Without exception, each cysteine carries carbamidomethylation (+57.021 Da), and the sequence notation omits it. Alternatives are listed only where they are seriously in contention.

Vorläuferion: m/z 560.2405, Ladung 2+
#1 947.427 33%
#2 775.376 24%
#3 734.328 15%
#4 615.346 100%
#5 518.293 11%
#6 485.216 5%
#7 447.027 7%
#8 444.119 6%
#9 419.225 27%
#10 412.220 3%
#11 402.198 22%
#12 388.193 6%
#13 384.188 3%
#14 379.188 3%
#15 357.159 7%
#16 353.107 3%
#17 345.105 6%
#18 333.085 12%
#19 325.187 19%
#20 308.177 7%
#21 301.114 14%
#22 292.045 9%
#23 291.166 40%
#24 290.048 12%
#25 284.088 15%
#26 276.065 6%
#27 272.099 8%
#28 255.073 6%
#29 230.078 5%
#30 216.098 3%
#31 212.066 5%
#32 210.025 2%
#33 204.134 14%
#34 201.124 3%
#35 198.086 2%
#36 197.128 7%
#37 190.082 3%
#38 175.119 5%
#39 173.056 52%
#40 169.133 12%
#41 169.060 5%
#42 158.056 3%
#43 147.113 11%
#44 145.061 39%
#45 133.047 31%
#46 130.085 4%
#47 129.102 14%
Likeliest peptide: [Carbamyl]-EGDCPVQSGK
Confidence: 0.90
Modified residues: carbamylation on the N-terminus | Mass error: +0.2 ppm | Bonds covered: 9 of 9 | Taxon: Homo sapiens
Labelled peaks:
#1 947.427 33% [y9]
#2 775.376 24% [y7]
#3 734.328 15% [n/a]
#4 615.346 100% [y6]
#5 518.293 11% [y5]
#6 485.216 5% [int CPVQ]
#7 447.027 7% [n/a]
#8 444.119 6% [n/a]
#9 419.225 27% [y4]
#10 412.220 3% [int PVQS]
#11 402.198 22% [y4-NH3]
#12 388.193 6% [y7^2]
#13 384.188 3% [n/a]
#14 379.188 3% [y7-H2O^2]
#15 357.159 7% [int CPV]
#16 353.107 3% [n/a]
#17 345.105 6% [b3]
#18 333.085 12% [int GDC]
#19 325.187 19% [int PVQ]
#20 308.177 7% [y6^2]
#21 301.114 14% [n/a]
#22 292.045 9% [n/a]
#23 291.166 40% [y3]
#24 290.048 12% [n/a]
#25 284.088 15% [n/a]
#26 276.065 6% [int DC]
#27 272.099 8% [n/a]
#28 255.073 6% [n/a]
#29 230.078 5% [b2]
#30 216.098 3% [int QS]
#31 212.066 5% [b2-H2O]
#32 210.025 2% [n/a]
#33 204.134 14% [y2]
#34 201.124 3% [n/a]
#35 198.086 2% [int QS-H2O]
#36 197.128 7% [int PV]
#37 190.082 3% [n/a]
#38 175.119 5% [n/a]
#39 173.056 52% [b1]
#40 169.133 12% [int PV-CO]
#41 169.060 5% [n/a]
#42 158.056 3% [n/a]
#43 147.113 11% [y1]
#44 145.061 39% [a1]
#45 133.047 31% [n/a]
#46 130.085 4% [y1-NH3]
#47 129.102 14% [y1-H2O]

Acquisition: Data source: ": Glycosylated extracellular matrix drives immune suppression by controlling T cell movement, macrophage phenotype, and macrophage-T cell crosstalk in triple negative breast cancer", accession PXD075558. The biological material was derived from Homo sapiens. Cleaved with trypsin. The mass spectrometer was Q Exactive.